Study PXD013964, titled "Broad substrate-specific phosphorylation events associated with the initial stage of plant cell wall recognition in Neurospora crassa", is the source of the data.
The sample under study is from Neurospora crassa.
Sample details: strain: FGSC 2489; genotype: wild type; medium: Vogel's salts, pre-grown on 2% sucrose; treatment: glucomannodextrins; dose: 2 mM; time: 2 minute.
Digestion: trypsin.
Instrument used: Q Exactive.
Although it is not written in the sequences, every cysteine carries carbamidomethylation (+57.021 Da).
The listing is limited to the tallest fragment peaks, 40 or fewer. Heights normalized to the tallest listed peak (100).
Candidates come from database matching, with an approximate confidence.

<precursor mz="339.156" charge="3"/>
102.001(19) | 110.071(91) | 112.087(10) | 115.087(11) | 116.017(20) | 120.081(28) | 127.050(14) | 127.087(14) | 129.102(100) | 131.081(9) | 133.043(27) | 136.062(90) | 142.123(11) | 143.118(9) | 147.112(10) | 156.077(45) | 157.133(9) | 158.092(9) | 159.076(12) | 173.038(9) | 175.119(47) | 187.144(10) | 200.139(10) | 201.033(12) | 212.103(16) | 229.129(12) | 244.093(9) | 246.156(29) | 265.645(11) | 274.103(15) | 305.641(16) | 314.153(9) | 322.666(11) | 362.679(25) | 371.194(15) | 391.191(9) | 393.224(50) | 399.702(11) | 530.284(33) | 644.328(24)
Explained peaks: 175.119 -> y1 | 246.156 -> y2 | 393.224 -> y3 | 530.284 -> y4 | 265.645 -> y4++ | 644.328 -> y5 | 322.666 -> y5++ | 371.194 -> y6++ | 399.702 -> y7++ | 158.092 -> y1-NH3 | 229.129 -> y2-NH3 | 314.153 -> y5-NH3++ | 362.679 -> y6-NH3++ | 391.191 -> y7-NH3++ | 133.043 -> a1 | 212.103 -> internal PN | 110.071 -> imm. H | 112.087 -> imm. R-NH3 | 120.081 -> imm. F
Putative peptide: CGGPNHFAR
Confidence: very high
PTMs: only the fixed ones
Formula: C42H62N16O12S
Explained intensity: 51%
Cleavages seen: 7 of 8
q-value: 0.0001
Protein match: Zinc knuckle domain-containing protein (NCU05800, V5ILT0)
Organism: Neurospora crassa
Observed mass: 1014.446 Da
Stretches of unproven order: C1-G2